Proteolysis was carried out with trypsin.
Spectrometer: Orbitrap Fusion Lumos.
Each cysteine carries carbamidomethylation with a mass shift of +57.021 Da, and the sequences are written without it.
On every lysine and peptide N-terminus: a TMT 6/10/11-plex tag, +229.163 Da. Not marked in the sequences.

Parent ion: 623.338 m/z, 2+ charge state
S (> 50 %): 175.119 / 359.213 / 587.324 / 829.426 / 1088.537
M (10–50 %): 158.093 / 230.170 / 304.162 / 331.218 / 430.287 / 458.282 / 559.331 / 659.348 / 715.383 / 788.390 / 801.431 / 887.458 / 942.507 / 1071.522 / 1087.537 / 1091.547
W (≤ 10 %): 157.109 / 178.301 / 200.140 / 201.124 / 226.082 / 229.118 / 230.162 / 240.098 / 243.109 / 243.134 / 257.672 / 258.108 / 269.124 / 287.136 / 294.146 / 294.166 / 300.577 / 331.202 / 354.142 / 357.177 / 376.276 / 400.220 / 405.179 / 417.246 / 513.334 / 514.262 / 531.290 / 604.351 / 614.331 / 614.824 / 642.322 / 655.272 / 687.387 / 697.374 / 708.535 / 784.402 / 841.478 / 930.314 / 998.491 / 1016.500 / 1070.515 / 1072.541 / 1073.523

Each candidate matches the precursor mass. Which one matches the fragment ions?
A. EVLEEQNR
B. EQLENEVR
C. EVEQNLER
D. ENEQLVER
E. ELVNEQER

Result: C, EVEQNLER. Count of matched b and y ions: 5 for A, 3 for B, 13 for C, 5 for D and 5 for E.

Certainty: confident, 99%
Peak assignments:
175.119: y_1
304.162: y_2
417.246: y_3
531.290: y_4
659.348: y_5
788.390: y_6
887.458: y_7
359.213: b_1
458.282: b_2
587.324: b_3
715.383: b_4
829.426: b_5
942.507: b_6
157.109: y_1-18
158.093: y_1-17
287.136: y_2-17
400.220: y_3-17
514.262: y_4-17
642.322: y_5-17
697.374: b_4-18
331.218: a_1
430.287: a_2
559.331: a_3
687.387: a_4
801.431: a_5
614.331: parent-18^2+
614.824: parent-17^2+
201.124: int(VE-28)
229.118: int(VE)
240.098: int(EQ-18)
243.109: int(QN)
243.134: int(LE)
258.108: int(EQ)
357.177: int(VEQ)
230.170: intact tag